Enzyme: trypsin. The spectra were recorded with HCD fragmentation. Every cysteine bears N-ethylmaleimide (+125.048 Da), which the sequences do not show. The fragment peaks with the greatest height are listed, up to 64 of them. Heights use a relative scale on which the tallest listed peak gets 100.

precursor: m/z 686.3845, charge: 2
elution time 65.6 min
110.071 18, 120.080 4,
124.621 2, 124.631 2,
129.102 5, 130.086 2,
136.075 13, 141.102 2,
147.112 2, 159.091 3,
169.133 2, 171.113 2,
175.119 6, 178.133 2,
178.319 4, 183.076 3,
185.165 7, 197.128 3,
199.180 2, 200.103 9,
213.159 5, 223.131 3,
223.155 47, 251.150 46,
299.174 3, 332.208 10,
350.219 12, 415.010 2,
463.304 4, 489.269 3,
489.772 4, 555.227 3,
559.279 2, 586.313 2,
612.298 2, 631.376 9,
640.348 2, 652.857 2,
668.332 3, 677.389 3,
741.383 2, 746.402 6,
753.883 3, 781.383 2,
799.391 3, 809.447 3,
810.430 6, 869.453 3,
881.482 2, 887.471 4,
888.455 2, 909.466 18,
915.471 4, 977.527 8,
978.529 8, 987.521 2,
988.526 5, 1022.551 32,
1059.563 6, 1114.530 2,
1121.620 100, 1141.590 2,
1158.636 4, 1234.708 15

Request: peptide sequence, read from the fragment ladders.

The precursor at m/z 686.3845, charge 2+, has a neutral mass of 1370.754 Da.

y-ion series, C-terminus onward, starting at 19.018 (water plus a proton):
y1 175.119: +156.101 = R
y ion 631.376: +456.257 = residues left unassigned
y ion 746.402: +115.026 = D
y ion 909.466: +163.064 = Y
y ion 1022.551: +113.085 = L/I
y ion 1121.620: +99.069 = V
y ion 1234.708: +113.088 = L/I
The whole peptide (MH+) lies 137.05 above the last y ion, matching H

Stepping through the b ions from the N-terminus, beginning from a proton (1.007):
b2 251.150: +250.143 = a gap (could be H + L/I, in either order)
b3 350.219: +99.069 = V
b4 463.304: +113.085 = L/I

Reading, N- to C-terminus: HLVLYD[456.257]R (unresolved stretches are given as masses). Read L as L or I.

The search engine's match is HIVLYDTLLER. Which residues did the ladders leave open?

456.257 Da is TLLE, whose residues add up to 456.258.
The peptide's calculated mass is 1370.756 Da.

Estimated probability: 99%
Fragment ions:
immonium H 110.071
immonium Y 136.075
y1+ 175.119
IV-CO internal 185.165
IV internal 213.159
a2+ 223.155
b2+ 251.150
b3-H2O+ 332.208
b3+ 350.219
b4+ 463.304
y5+ 631.376
y6+ 746.402
y7+ 909.466
y8+ 1022.551
y9+ 1121.620
y10+ 1234.708